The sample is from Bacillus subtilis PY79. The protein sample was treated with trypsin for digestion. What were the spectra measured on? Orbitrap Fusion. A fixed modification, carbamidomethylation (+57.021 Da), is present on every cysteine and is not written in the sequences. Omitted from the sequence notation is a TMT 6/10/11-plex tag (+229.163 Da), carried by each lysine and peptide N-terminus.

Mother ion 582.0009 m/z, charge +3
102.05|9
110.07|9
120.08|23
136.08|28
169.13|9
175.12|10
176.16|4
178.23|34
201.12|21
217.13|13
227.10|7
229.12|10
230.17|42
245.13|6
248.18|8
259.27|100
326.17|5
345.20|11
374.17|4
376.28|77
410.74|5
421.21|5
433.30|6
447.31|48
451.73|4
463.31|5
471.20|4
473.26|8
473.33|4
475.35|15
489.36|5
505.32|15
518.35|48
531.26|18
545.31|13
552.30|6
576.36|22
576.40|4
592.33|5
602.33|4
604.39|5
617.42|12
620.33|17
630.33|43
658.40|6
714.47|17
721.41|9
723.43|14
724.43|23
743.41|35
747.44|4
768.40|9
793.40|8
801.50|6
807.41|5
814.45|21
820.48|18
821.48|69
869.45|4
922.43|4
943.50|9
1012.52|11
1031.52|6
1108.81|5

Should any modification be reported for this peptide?
No modification to report.

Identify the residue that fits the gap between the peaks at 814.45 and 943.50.
gap=129.05; residue=glutamate (E); residue mass=129.04

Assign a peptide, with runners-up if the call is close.
DGEVLAESPVAAK
Reliability: high

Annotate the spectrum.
{"102.05": "E immonium", "230.17": "cleaved tag", "345.20": "b1", "376.28": "y1", "447.31": "y2", "518.35": "y3", "531.26": "b3", "617.42": "y4", "630.33": "b4", "714.47": "y5", "743.41": "b5", "801.50": "y6", "814.45": "b6", "943.50": "b7", "1012.52": "b8-H2O"}

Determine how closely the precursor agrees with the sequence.
Error -0.7 ppm vs. calculated m/z 582.0013.

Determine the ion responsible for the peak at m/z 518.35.
The ion observed at m/z 518.35 is y3. It represents the last 3 residues (AAK), charge 1+.